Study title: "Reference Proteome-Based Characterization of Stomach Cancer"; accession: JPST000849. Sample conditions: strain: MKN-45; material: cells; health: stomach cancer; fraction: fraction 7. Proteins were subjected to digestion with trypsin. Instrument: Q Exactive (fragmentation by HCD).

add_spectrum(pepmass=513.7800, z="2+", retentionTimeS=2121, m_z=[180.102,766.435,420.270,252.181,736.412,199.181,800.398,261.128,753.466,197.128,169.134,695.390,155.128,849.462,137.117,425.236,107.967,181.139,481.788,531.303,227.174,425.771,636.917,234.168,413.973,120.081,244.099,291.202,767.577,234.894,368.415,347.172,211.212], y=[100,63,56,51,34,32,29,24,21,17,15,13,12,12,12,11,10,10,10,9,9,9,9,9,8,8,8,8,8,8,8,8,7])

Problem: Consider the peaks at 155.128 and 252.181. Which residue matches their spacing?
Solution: Observed difference: 97.053. Matching residue: proline (P). Residue mass: 97.053.

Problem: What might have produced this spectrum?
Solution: LM(ox)AFQPAPK(+8) (99%)

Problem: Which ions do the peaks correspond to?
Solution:
immonium F: 120.081
y1-H2O: 137.117
y1: 155.128
b2-CH4SO: 197.128
y2-H2O: 234.168
y2: 252.181
b2: 261.128
AFQ internal: 347.172
y4: 420.270
y5-NH3: 531.303
y7: 766.435

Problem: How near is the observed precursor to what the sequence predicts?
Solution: -0.5 ppm, based on a calculated m/z of 513.7802.

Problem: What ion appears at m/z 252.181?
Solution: You are looking at y2 at m/z 252.181, which corresponds to the last 2 residues (PK), charge 1+.

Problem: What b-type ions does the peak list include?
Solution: b2.

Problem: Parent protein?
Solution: Pyrroline-5-carboxylate reductase 2 (PYCR2, Q96C36), residues 108 to 116.